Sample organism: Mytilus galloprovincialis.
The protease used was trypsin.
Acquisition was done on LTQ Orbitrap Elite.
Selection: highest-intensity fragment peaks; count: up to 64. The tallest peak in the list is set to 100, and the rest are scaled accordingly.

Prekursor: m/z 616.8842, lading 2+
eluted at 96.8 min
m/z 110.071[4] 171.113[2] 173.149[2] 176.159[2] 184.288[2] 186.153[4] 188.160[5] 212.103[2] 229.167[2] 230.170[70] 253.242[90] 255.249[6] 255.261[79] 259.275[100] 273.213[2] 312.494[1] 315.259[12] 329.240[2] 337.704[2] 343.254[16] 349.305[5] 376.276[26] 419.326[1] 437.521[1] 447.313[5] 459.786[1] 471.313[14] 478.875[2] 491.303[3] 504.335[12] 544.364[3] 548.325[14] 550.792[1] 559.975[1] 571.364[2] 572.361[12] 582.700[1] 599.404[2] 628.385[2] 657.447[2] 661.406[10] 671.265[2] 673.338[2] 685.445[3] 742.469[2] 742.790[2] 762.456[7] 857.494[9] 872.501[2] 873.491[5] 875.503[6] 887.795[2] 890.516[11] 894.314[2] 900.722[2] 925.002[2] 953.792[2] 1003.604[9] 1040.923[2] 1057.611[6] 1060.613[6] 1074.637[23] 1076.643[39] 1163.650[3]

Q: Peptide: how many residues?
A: 7 residues.

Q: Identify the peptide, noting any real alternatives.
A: [+229.1629]-LQTLGDK[+229.1629] (99%)

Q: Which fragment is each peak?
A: 376.276 (y1), 491.303 (y2), 548.325 (y3), 661.406 (y4), 762.456 (y5), 890.516 (y6), 343.254 (b1), 471.313 (b2), 572.361 (b3), 685.445 (b4), 742.469 (b5), 857.494 (b6), 872.501 (y6-H2O), 873.491 (y6-NH3), 315.259 (a1), 544.364 (a3), 657.447 (a4), 230.170 (tag ion)

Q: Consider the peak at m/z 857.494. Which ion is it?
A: m/z: 857.494 | Ion: b6 | Description: the first 6 residues (LQTLGD), charge 1+

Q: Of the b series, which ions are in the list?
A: b1, b2, b3, b4, b5 and b6.